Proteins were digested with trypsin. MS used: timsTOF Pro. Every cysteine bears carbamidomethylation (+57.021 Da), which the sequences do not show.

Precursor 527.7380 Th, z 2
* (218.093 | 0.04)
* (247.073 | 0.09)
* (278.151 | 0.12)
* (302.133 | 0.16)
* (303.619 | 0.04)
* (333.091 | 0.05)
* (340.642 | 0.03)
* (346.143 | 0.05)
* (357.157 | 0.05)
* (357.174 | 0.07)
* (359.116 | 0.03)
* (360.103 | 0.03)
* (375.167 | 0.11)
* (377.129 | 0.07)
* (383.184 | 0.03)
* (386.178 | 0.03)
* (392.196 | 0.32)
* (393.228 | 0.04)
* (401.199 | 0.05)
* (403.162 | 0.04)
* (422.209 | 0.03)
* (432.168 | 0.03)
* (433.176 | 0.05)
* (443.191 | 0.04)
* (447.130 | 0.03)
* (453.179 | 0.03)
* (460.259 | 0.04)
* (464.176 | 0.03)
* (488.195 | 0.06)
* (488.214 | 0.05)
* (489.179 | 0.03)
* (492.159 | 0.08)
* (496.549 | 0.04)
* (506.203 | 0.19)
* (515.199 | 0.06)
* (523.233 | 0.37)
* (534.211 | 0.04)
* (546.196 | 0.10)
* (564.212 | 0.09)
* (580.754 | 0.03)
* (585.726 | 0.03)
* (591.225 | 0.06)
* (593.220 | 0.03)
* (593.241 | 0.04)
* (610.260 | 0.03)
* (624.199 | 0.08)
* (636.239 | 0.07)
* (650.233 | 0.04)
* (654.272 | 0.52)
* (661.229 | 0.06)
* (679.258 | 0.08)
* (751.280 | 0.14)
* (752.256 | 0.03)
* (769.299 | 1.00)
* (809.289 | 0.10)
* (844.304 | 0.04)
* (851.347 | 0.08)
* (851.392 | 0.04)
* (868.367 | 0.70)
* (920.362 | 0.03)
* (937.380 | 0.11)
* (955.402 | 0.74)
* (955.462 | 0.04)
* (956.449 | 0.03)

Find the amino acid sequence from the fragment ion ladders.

From precursor m/z 527.7380 and charge 2+, the neutral mass comes to 1053.461 Da.

y ladder, starting at 19.018 for water plus a proton, read from the C-terminus:
y2 278.151: +259.133 = perhaps K + M (order unknown)
y3 392.196: +114.045 = N
y4 523.233: +131.037 = M
y5 654.272: +131.039 = M
y6 769.299: +115.027 = D
y7 868.367: +99.068 = V
y8 955.402: +87.035 = S
From the last y ion to the whole peptide (MH+): 99.07 = V

These steps get as far as VSVDMMN<259.133>, leaving the gaps open.

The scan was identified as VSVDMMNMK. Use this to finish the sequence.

259.133 Da is MK, whose residues add up to 259.135.
Whole peptide: calculated 1053.466 Da, measured 1053.461.

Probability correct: 0.99
Peak annotations: 247.073 -> internal DM; 278.151 -> y2; 302.133 -> internal SVD; 346.143 -> internal VDM; 375.167 -> y3-NH3; 377.129 -> internal MMN; 392.196 -> y3; 401.199 -> b4; 433.176 -> internal SVDM; 506.203 -> y4-NH3; 523.233 -> y4; 654.272 -> y5; 769.299 -> y6; 851.347 -> y7-NH3; 868.367 -> y7; 937.380 -> y8-H2O; 955.402 -> y8